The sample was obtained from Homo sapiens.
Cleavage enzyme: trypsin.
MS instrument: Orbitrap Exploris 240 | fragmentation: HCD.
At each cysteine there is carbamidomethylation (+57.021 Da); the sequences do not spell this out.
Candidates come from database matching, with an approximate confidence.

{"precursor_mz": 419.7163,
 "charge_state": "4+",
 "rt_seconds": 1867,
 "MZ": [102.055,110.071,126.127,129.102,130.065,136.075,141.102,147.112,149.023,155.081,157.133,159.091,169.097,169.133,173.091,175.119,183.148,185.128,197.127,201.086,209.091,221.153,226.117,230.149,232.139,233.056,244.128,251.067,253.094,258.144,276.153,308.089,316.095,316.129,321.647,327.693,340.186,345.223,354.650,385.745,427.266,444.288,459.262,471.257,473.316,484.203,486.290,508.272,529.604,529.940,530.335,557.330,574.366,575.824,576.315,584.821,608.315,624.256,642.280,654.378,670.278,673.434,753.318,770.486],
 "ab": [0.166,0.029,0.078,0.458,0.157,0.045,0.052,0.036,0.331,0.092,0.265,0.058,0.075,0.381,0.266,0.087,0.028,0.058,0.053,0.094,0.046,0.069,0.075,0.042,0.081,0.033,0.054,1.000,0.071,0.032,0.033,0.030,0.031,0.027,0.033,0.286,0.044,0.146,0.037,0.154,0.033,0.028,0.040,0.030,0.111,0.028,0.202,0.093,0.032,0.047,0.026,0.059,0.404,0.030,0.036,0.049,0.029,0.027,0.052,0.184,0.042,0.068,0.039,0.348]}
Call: AEDKEWM(ox)PVTKLGR (prob. 99%)
PTMs: oxidation on M7; Calculated mass: 1674.8399 Da; Precursor mass error: -2.3 ppm; Intensity explained: 30%; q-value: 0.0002; Species: Homo sapiens; Neutral mass: 1674.836 Da; Residues the ladder does not order: A1-E2, D3-W6
Explained peaks: [(175.119, "y1"), (232.139, "y2"), (345.223, "y3"), (473.316, "y4"), (574.366, "y5"), (673.434, "y6"), (770.486, "y7"), (385.745, "y7^2"), (459.262, "y8^2"), (201.086, "b2"), (557.330, "y5-17"), (427.266, "y8-64^2"), (608.315, "y10-17^2"), (173.091, "a2"), (102.055, "immonium E"), (159.091, "immonium W")]